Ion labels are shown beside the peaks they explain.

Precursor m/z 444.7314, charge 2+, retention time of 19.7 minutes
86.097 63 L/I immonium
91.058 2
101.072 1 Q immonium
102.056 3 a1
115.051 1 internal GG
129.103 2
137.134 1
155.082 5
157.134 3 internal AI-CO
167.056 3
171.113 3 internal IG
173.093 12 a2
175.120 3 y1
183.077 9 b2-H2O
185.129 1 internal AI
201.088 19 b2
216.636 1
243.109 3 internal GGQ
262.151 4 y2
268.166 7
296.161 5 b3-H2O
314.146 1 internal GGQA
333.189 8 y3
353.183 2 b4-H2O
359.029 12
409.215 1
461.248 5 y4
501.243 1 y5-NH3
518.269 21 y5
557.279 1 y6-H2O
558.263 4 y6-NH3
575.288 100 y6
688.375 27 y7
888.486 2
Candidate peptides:
  EAIGGQASR (confidence 99%)
Modified residues: none
Formula: C35H61N13O14
Explained intensity: 89%
Bond coverage: 7 of 8
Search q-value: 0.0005
Source protein: Importin-13 (IPO13, O94829)
Location: 871-879
Protein's organism: Homo sapiens
Measured neutral mass: 887.448 Da

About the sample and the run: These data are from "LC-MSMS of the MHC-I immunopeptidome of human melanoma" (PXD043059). Source species: Homo sapiens. Sample details: extract: MHC class I immunoprecipitated peptides. No protease was used to prepare these peptides. Data were collected on orbitrap.